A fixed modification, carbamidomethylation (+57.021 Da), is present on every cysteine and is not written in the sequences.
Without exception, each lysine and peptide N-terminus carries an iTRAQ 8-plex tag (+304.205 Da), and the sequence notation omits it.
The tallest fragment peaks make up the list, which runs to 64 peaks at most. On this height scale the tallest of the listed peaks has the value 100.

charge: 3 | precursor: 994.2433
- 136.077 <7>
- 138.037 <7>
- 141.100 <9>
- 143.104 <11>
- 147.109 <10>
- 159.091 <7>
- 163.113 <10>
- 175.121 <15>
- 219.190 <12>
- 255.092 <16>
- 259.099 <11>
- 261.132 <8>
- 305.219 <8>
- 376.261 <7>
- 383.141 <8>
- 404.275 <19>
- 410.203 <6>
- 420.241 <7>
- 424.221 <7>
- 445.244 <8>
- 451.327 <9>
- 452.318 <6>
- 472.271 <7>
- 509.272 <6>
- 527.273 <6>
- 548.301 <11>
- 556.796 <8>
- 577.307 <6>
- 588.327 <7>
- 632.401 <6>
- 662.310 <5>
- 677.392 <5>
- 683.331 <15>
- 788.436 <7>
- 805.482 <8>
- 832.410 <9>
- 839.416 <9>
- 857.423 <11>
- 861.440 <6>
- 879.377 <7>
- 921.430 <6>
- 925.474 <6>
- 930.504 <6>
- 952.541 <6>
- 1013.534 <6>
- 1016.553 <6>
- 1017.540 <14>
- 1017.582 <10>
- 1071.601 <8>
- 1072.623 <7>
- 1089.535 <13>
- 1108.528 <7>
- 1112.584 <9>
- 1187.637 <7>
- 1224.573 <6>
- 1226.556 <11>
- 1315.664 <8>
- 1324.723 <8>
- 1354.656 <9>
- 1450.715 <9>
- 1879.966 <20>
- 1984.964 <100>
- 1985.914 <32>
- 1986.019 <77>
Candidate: DQPPDLAALVPSGSVVLPDQPEK
Match probability: 0.90
Theoretical neutral mass: 2979.6378 Da
Source protein: YbaK/aminoacyl-tRNA synthetase-associated domain-containing protein (Ahy_A07g033654, A0A445C9R6)
Residues: 252-274
Taxon: Arachis hypogaea
Precursor neutral mass: 2979.708 Da
Stretches of unproven order: P3-D5, L6-A8, L9-V10, P11-L17, P18-D19, Q20-E22
Annotated peaks: 451.327 -> y1, 805.482 -> y4, 1017.540 -> y6, 509.272 -> y6++, 420.241 -> b1, 548.301 -> b2, 857.423 -> b5, 1112.584 -> b8, 1324.723 -> b10, 788.436 -> y4-NH3, 839.416 -> b5-H2O

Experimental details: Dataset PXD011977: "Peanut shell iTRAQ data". The sample originates from Arachis hypogaea. Enzyme used for proteolysis: trypsin. Instrument of acquisition: TripleTOF 5600.